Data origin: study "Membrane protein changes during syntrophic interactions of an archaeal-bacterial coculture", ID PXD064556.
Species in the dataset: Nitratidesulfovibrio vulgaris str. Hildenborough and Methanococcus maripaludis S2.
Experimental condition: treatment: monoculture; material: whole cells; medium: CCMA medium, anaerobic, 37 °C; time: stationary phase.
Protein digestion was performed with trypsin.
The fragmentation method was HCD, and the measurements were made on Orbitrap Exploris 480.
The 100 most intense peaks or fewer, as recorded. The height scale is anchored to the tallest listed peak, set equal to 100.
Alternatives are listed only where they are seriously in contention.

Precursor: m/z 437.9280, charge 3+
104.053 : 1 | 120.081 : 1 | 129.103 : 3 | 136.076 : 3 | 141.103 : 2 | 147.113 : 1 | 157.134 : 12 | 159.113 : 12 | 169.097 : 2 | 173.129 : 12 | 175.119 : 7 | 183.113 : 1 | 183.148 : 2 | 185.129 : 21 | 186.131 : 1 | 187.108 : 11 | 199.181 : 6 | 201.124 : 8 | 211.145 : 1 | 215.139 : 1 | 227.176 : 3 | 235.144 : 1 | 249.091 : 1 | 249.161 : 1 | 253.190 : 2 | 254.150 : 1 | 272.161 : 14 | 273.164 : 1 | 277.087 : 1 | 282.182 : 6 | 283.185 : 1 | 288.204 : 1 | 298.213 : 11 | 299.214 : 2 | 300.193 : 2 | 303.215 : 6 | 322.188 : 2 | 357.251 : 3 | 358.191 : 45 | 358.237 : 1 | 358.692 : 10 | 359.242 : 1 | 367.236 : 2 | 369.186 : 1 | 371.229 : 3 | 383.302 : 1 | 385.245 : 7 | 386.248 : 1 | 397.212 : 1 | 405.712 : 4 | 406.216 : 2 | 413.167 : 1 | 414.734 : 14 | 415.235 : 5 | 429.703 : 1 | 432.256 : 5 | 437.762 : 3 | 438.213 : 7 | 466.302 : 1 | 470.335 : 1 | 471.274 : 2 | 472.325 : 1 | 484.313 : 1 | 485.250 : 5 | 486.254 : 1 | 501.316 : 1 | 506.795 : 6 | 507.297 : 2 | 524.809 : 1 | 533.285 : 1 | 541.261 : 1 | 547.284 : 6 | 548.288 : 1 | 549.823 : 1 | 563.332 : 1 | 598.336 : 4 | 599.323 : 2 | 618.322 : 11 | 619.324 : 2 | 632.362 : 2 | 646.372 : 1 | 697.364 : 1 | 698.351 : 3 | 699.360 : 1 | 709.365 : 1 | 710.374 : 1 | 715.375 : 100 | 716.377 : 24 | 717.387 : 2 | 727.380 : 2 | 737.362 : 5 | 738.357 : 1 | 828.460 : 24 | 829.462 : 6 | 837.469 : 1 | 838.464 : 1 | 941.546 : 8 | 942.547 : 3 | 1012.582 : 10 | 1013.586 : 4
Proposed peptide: VSIAILPADEKR
Match confidence: 99%
Modifications: none
Calculated mass: 1310.7558 Da
Cleavages seen: 10 of 11
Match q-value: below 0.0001
Precursor neutral mass: 1310.762 Da
Order not shown by the fragments: V1-S2
Annotated peaks: 157.134 is IA-28 internal | 159.113 is a2 | 169.097 is b2-18 | 173.129 is SI-28 internal | 175.119 is y1 | 183.113 is SI-18 internal | 183.148 is LP-28 internal | 185.129 is IA internal | 186.131 is IA internal isotope | 187.108 is b2 | 199.181 is IL-28 internal | 201.124 is SI internal | 211.145 is LP internal | 227.176 is IL internal | 254.150 is SIA-18 internal | 272.161 is SIA internal | 273.164 is SIA internal isotope | 282.182 is b3-18 | 283.185 is b3-18 isotope | 298.213 is IAI internal | 299.214 is IAI internal isotope | 300.193 is b3 | 303.215 is y2 | 358.191 is y6(2+) | 358.692 is y6(2+) isotope | 371.229 is b4 | 385.245 is SIAI internal | 386.248 is SIAI internal isotope | 397.212 is LPAD internal | 413.167 is PADE internal | 414.734 is y7(2+) | 415.235 is y7(2+) isotope | 432.256 is y3 | 466.302 is b5-18 | 471.274 is y8(2+) | 484.313 is b5 | 506.795 is y9(2+) | 507.297 is y9(2+) isotope | 541.261 is PADEK internal | 547.284 is y4 | 548.288 is y4 isotope | 563.332 is y10(2+) | 598.336 is y11-17(2+) | 618.322 is y5 | 619.324 is y5 isotope | 697.364 is y6-18 | 698.351 is y6-17 | 699.360 is y6-17 isotope | 715.375 is y6 | 716.377 is y6 isotope | 717.387 is y6 2nd isotope | 828.460 is y7 | 829.462 is y7 isotope | 941.546 is y8 | 942.547 is y8 isotope | 1012.582 is y9 | 1013.586 is y9 isotope